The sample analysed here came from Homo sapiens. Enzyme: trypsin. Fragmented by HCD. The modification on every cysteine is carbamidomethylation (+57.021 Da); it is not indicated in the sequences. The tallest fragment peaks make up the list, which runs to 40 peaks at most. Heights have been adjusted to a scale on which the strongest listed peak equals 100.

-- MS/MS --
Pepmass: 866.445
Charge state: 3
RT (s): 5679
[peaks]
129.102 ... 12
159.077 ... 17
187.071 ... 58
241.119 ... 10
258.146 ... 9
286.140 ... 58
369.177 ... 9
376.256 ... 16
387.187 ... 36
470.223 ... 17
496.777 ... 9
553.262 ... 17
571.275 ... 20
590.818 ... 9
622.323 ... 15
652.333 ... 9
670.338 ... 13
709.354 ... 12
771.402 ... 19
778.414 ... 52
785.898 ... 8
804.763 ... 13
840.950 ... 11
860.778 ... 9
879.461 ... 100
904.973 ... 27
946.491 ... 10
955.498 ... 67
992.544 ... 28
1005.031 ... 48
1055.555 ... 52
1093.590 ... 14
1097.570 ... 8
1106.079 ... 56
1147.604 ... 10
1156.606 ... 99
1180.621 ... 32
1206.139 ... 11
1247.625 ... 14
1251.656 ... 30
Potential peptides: {"DAVTTTVTGAKDSVASTITGVMDKTK": "near certain, 99%"}
Theoretical neutral mass: 2596.3266 Da
Share of listed intensity explained: 92%
Protein's organism: Homo sapiens
Marked peaks: 376.256 is y3 +KTK, 622.323 is y5 +MD, 778.414 is y7 +GV, 879.461 is y8 +T, 992.544 is y9 +I, 496.777 is y9(2+), 1093.590 is y10 +T, 1180.621 is y11 +S, 590.818 is y11(2+), 1251.656 is y12 +A, 840.950 is y16(2+), 904.973 is y18(2+) +GA, 955.498 is y19(2+) +T, 1005.031 is y20(2+) +V, 1055.555 is y21(2+) +T, 1106.079 is y22(2+) +T, 1156.606 is y23(2+) +T, 771.402 is y23(3+), 1206.139 is y24(2+) +V, 187.071 is b2 +DA, 286.140 is b3 +V, 387.187 is b4 +T, 129.102 is y1-H2O, 946.491 is y19-H2O(2+), 1097.570 is y22-NH3(2+), 1147.604 is y23-H2O(2+), 369.177 is b4-H2O, 470.223 is b5-H2O, 571.275 is b6-H2O, 670.338 is b7-H2O, 159.077 is a2, 258.146 is a3, 860.778 is precursor-NH3(3+)